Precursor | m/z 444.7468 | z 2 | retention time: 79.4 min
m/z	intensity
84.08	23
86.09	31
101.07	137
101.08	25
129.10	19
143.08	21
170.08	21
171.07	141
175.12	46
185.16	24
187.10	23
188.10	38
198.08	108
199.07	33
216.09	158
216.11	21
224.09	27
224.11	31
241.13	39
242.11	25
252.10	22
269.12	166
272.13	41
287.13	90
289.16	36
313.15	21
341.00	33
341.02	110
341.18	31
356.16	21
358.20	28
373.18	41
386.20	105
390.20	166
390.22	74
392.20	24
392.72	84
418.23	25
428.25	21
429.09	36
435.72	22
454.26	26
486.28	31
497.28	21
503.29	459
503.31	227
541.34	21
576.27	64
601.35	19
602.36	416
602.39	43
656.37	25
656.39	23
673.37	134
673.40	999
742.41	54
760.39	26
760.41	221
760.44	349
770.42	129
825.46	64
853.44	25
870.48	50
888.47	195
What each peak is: y6 673.40, y4 503.29, y5 602.36, y7 760.44, b3-H2O 269.12, a1 101.07, b4 386.20, b3 287.13, y3 390.22, y7-H2O 742.41, y1 175.12, y3-NH3 373.18, y2-NH3 272.13, Imm-L/I 86.09, y6-NH3 656.37, int. VITN 428.25
Match: (cam)-ASAVITNR
Confidence in the match: 0.85
Other possibilities: none
Molecular formula: C36H65N13O13
Monoisotopic mass: 887.4825 Da
Mass error: -3.9 ppm
Matched intensity: 53%
From protein: Phosphoenolpyruvate synthase (ppsA, P56070)
Location: 417-424
Measured neutral mass: 887.479 Da

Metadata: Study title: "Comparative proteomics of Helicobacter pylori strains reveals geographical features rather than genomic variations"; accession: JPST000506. Conditions of this sample: organism: Helicobacter pylori. Digestion enzyme: trypsin.